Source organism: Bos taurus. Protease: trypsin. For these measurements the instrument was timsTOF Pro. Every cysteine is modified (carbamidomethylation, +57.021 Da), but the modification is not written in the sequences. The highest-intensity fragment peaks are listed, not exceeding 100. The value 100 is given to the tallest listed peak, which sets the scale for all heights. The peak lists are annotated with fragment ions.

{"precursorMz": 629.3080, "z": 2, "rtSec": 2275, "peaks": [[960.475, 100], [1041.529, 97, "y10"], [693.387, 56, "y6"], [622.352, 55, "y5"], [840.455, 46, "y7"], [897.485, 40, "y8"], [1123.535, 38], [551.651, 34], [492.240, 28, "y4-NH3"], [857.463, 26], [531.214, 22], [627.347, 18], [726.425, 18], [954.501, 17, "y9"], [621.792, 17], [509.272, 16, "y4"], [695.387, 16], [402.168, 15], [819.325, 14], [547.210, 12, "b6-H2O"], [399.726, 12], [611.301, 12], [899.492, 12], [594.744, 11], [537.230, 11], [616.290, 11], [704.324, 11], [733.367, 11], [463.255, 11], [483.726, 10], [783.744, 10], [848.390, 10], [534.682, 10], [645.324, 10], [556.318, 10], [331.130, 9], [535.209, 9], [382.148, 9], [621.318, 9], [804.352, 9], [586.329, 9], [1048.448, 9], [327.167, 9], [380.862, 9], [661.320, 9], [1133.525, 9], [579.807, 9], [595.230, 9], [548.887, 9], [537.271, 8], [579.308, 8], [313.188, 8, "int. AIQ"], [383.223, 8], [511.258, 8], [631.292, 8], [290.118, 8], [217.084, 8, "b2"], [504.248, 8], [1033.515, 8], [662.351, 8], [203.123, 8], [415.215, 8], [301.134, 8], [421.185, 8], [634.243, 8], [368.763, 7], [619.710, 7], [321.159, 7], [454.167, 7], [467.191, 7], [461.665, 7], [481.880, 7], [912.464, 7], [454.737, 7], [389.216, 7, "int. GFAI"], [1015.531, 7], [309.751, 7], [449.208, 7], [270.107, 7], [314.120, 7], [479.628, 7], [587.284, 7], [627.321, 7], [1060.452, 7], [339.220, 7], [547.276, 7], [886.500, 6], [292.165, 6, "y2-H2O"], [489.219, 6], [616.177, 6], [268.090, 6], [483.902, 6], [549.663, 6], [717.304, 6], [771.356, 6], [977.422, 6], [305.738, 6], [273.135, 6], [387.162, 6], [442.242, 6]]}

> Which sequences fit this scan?
SESGGFAIQAYK - 0.99

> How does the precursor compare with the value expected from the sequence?
The theoretical m/z is 629.3091, which gives an error of -1.8 ppm.

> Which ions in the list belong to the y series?
y4, y5, y6, y7, y8, y9 and y10.

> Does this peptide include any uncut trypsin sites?
No, none.

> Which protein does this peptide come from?
Putative monooxygenase p33MONOX (P33MONOX, Q3T044), residues 234 to 245; the same sequence is also encoded elsewhere (other genes: 1).